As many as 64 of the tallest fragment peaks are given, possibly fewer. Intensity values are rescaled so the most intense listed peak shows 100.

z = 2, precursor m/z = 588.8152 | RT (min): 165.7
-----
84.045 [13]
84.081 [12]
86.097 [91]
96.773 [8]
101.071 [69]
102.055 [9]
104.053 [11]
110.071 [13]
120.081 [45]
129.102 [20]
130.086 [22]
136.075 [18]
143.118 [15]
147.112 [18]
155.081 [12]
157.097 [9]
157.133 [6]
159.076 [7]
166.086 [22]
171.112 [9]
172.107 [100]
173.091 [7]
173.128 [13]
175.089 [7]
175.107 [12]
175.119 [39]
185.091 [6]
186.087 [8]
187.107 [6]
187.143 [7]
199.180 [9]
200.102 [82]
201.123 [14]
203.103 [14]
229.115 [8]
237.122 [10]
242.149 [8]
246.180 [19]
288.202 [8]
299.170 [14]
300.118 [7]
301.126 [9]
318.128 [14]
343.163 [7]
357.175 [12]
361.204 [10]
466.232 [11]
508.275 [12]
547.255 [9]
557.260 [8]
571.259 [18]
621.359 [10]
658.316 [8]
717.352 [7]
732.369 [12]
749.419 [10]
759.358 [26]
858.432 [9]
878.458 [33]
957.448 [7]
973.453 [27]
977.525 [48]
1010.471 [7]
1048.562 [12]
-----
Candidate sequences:
  (+57.02)-AAVEQLFDVK, moderate
Measured neutral mass: 1175.616 Da
Assigned peaks: 84.045 -> Imm-E-H2O; 84.081 -> Imm-K-NH3; 86.097 -> Imm-L/I; 101.071 -> a1; 102.055 -> Imm-E; 120.081 -> Imm-F; 129.102 -> y1-H2O; 130.086 -> y1-NH3; 143.118 -> int. AV-CO; 147.112 -> y1; 171.112 -> int. AV; 172.107 -> a2; 200.102 -> b2; 201.123 -> int. VE-CO; 229.115 -> int. VE; 242.149 -> int. QL; 246.180 -> y2; 299.170 -> b3; 357.175 -> int. VEQ; 361.204 -> y3; 508.275 -> y4; 621.359 -> y5; 749.419 -> y6; 878.458 -> y7; 977.525 -> y8; 1048.562 -> y9

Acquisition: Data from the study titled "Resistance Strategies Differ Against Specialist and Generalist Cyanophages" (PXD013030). Sample details: organism: Synechococcus; treatment: cyanophage infection. Digest: trypsin. Spectra were recorded on Q Exactive using HCD fragmentation.